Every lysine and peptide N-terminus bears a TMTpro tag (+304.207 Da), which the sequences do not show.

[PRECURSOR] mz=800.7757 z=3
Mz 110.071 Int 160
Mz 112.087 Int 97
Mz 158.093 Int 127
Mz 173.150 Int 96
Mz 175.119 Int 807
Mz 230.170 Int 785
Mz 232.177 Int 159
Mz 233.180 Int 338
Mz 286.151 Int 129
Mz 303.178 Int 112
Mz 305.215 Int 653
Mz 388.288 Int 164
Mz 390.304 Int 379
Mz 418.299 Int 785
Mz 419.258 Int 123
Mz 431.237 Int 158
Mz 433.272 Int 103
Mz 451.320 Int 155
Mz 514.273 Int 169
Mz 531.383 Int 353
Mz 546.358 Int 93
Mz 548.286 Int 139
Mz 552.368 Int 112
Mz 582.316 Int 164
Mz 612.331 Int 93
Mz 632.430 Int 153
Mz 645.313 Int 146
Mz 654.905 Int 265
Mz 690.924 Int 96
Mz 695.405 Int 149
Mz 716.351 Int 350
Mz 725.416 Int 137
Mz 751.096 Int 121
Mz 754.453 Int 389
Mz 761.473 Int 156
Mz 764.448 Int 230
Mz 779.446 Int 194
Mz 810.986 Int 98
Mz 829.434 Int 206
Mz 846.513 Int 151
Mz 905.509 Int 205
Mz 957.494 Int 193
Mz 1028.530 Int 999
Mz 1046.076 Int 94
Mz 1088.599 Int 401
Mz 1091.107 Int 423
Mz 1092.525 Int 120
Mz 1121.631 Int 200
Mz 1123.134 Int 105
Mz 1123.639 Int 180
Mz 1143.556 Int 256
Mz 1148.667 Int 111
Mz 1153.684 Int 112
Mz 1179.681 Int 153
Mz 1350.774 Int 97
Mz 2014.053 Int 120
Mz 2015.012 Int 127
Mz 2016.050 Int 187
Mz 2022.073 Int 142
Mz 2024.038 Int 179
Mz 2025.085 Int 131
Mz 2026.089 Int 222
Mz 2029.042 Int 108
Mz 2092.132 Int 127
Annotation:
  112.087 R-NH3 immonium
  158.093 y(1)-NH3
  175.119 y(1)
  286.151 y(2)-NH3
  303.178 y(2)
  305.215 tag ion
  390.304 a(1)
  418.299 b(1)
  431.237 y(3)
  531.383 b(2)
  632.430 b(3)
  645.313 y(5)-CH4SO
  654.905 b(6)++
  716.351 y(6)-CH4SO
  754.453 b(8)++
  761.473 b(4)
  779.446 prec-CH4SO+++
  829.434 y(7)-CH4SO
  846.513 b(10)++
  957.494 y(8)-CH4SO
  1028.530 y(9)-CH4SO
  1092.525 y(9)
  1143.556 y(10)-CH4SO
Sequences that fit:
1) LLTEKDAQIAM(ox)MQQR	0.65
2) LLTEKDAQIAMM(ox)QQR	0.30
The fragments leave the site open.
Protein match: Nuclear mitotic apparatus protein 1 (NUMA1, Q14980); Organism: Homo sapiens; Neutral mass: 2399.305 Da

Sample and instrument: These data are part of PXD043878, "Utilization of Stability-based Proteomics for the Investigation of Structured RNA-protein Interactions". Taxon: Homo sapiens. Sample conditions: strain: LNCaP; material: nuclear lysate. The digest was prepared with trypsin. Measured on Orbitrap Exploris 480 (HCD).